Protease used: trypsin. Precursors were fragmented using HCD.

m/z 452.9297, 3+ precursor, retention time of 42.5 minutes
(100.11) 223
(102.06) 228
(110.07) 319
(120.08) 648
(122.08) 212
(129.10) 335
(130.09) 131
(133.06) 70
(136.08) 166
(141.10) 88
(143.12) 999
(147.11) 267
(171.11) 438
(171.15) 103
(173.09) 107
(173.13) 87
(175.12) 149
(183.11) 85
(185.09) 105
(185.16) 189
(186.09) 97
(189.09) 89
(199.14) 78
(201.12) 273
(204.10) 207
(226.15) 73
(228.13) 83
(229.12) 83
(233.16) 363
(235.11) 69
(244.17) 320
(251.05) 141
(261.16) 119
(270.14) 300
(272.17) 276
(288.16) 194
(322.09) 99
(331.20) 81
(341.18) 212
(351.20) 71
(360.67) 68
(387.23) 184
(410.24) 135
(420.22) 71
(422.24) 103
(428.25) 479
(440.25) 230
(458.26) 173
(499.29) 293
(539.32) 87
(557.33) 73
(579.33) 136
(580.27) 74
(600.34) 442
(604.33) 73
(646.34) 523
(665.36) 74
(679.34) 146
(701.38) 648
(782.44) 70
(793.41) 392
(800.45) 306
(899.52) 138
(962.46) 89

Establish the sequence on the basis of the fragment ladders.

The precursor sits at m/z 452.9297 with charge 3+, so the neutral mass is 1355.767 Da.

y ions, from the C-terminus, starting at water plus a proton (19.018):
y1 147.11: +128.09 = K
y2 244.17: +97.06 = P
y3 331.20: +87.03 = S
y4 428.25: +97.05 = P
y5 499.29: +71.04 = A
y6 600.34: +101.05 = T
y7 701.38: +101.04 = T
y8 800.45: +99.07 = V
y9 899.52: +99.07 = V
Difference between MH+ and the last y ion: 457.25 = an unresolved gap

Starting from a proton (1.007), the b series reads from the N-terminus:
b2 171.11: +170.10 = a gap that fits A + V, or G + L/I (order open)
b 458.26: +287.15 = a gap that fits M + R (order open)
b 557.33: +99.07 = V

Sequence with mass gaps: (170.10 Da)(287.15 Da)VVTTAPSPK.

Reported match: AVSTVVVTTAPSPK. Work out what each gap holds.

AV weighs 170.106, for the gap of 170.10.
STV weighs 287.148, for the gap of 287.15.
Whole peptide: calculated 1355.766 Da, measured 1355.767.

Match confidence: 0.99
Interpreted peaks:
129.10	y_1-H2O
130.09	y_1-NH3
143.12	a_2
147.11	y_1
171.11	b_2
171.15	internal VV-CO
173.09	internal TA
173.13	internal TV-CO
183.11	internal TV-H2O
185.09	internal PS
189.09	internal ST
199.14	internal VV
201.12	internal TV
226.15	y_2-H2O
244.17	y_2
270.14	internal TAP
288.16	internal VST
331.20	y_3
341.18	b_4-H2O
351.20	y_7^2+
387.23	internal VSTV
410.24	y_4-H2O
428.25	y_4
440.25	b_5-H2O
458.26	b_5
499.29	y_5
539.32	b_6-H2O
557.33	b_6
600.34	y_6
701.38	y_7
782.44	y_8-H2O
800.45	y_8
899.52	y_9